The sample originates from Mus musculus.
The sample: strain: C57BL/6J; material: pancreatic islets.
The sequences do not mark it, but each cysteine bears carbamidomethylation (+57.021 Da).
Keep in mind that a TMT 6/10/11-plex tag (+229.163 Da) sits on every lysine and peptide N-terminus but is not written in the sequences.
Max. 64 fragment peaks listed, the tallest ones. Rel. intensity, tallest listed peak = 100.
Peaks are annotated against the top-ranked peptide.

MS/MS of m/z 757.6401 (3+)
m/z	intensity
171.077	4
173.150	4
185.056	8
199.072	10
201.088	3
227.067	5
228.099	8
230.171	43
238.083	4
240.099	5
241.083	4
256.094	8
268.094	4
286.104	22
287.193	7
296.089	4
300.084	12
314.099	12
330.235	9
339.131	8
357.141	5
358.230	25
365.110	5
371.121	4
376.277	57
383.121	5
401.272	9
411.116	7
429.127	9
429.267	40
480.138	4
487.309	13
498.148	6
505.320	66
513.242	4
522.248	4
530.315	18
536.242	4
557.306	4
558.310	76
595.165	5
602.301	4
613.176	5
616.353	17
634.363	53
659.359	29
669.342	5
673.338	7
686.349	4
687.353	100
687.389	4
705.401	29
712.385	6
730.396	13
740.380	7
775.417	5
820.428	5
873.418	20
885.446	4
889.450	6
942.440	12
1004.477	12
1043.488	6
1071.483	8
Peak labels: 201.09 int. AE; 230.17 intact tag; 287.19 b1; 330.24 a2; 358.23 b2; 376.28 y1; 401.27 a3; 429.27 b3; 487.31 y2-18; 505.32 y2; 530.32 a4; 558.31 b4; 616.35 y3-18; 634.36 y3; 659.36 a5; 669.34 b5-18; 687.35 b5; 687.39 y4-18; 705.40 y4; 740.38 b6-18; 820.43 y5; 873.42 b7; 889.45 y6-98; 942.44 b8-98; 1004.48 y7-98; 1071.48 b9-98
Match: GAAEEADS[Phospho]EDS[Phospho]DAEEK - confident
Elemental formula: C79[13C]8H139N19[15N]2O45P2; Calculated mass: 2269.8918 Da; Error: +2.9 ppm; Explained intensity: 74%; Protein: Tuftelin-interacting protein 11 (Tfip11, Q9ERA6); Location: 89-104